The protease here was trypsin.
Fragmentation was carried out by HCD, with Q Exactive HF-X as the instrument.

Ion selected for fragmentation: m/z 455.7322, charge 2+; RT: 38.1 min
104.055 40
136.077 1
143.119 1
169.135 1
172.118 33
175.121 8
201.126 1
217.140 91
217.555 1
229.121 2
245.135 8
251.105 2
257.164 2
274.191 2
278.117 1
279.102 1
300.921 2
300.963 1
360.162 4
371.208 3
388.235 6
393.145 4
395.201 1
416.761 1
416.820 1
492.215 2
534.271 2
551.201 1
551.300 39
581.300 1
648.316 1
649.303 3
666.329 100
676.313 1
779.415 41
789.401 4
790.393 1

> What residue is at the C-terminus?
R, arginine.

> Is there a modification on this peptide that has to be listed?
No.

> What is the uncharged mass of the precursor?
909.450 Da, which is the difference m/z − 1.00728 multiplied by 2.

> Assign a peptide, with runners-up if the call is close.
MLDYNVR
Match confidence: high, 99%

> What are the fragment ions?
mz,ion
175.121,y1
274.191,y2
388.235,y3
551.300,y4
666.329,y5
779.415,y6
245.135,b2
360.162,b3
257.164,y2-NH3
371.208,y3-NH3
534.271,y4-NH3
648.316,y5-H2O
649.303,y5-NH3
217.140,a2
201.126,internal LD-CO
229.121,internal LD
251.105,internal DY-CO
278.117,internal YN
279.102,internal DY
393.145,internal DYN
492.215,internal DYNV
104.055,imm. M
136.077,imm. Y

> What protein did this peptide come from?
Ribosome hibernation promoting factor (raiA, A0AB35G175, Leuconostoc gelidum), residues 1 to 7 (other genes whose proteins hold it: 1).

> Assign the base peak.
The peak at m/z 666.329 belongs to y5, i.e. the last 5 residues (DYNVR), charge 1+.

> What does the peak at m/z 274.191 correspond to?
At m/z 274.191 the ion is y2, which denotes the last 2 residues (VR), charge 1+.

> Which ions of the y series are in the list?
y1, y2, y3, y4, y5 and y6.